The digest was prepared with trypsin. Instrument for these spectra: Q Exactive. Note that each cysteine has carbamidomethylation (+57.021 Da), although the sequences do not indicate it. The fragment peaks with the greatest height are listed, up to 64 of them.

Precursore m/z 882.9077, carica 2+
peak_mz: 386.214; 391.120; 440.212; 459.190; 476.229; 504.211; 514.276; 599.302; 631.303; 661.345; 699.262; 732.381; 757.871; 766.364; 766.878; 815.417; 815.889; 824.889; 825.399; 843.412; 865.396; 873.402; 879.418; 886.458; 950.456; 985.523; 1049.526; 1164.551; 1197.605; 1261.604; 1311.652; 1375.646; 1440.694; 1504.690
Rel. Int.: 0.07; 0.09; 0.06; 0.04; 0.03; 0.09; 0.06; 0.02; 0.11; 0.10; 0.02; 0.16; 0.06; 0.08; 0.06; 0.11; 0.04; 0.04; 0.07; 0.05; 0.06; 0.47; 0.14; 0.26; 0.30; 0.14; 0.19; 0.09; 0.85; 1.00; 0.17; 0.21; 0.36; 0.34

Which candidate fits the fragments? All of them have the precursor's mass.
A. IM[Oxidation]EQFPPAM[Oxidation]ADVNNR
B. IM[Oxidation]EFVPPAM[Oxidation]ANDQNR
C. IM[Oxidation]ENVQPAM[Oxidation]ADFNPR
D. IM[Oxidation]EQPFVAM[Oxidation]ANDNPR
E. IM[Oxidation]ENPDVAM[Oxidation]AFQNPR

Answer: E, IM[Oxidation]ENPDVAM[Oxidation]AFQNPR.

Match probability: 99%
Assigned peaks:
m/z 1261.604: y11
m/z 1197.605: y11-CH4SO
m/z 1440.694: y13-CH4SO
m/z 1504.690: y13
m/z 950.456: y8
m/z 886.458: y8-CH4SO
m/z 1375.646: y12
m/z 1049.526: y9
m/z 1311.652: y12-CH4SO
m/z 732.381: y6
m/z 985.523: y9-CH4SO
m/z 879.418: y7
m/z 815.417: y7-CH4SO
m/z 631.303: y11^2
m/z 661.345: y5
m/z 1164.551: y10
m/z 504.211: b4
m/z 386.214: y3
m/z 514.276: y4
m/z 440.212: y7^2
m/z 699.262: b6-NH3
m/z 599.302: y11-CH4SO^2